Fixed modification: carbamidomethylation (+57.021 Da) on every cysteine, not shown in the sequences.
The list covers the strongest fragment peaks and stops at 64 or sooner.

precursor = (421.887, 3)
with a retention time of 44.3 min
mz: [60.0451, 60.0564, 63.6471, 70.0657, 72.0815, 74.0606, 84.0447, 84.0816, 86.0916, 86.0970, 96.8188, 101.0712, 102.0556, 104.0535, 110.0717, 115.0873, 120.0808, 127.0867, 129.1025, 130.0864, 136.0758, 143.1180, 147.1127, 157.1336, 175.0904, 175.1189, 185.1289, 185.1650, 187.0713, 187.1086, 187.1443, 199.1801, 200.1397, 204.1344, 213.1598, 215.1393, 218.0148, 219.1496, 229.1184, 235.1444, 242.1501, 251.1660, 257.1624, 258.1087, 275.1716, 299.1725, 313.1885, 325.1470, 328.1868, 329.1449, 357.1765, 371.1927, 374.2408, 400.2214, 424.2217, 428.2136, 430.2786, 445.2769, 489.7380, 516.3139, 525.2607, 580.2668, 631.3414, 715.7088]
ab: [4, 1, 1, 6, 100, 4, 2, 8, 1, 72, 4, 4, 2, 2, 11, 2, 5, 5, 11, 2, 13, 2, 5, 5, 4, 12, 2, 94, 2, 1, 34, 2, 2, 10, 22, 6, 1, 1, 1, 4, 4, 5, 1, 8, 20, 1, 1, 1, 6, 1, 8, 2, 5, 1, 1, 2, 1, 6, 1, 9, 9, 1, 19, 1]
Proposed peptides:
  TIAMGSSDGLRR | very likely
Chemical formula: C50H90N18O18S
Explained intensity: 25%
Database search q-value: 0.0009
Protein match: ATP synthase subunit beta (atpD, P0ABB6)
Residues: 54-65
Protein's organism: Escherichia coli
Measured neutral mass: 1262.639 Da
Residues whose order the peaks leave open: T1-I2, G5-D8, G9-R11
Fragment assignments:
- y1, 175.1189
- y4²⁺, 251.1660
- y8²⁺, 424.2217
- y9²⁺, 489.7380
- y10²⁺, 525.2607
- b2, 215.1393
- a1, 74.0606
- a2, 187.1443
- S immonium, 60.0451
- L/I immonium, 86.0970
- M immonium, 104.0535
Probable co-eluting peptide: VLDAAVAGK/2 at m/z 422.25, with y1 147.1127, y2 204.1344, b2 213.1598, y3 275.1716, b3 328.1868, y4 374.2408, y5 445.2769, y6 516.3139, y7 631.3414

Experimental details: The sample is from Escherichia coli. Protease for the digest: trypsin. Peptides were fragmented with HCD and the spectra were recorded on Q Exactive Plus.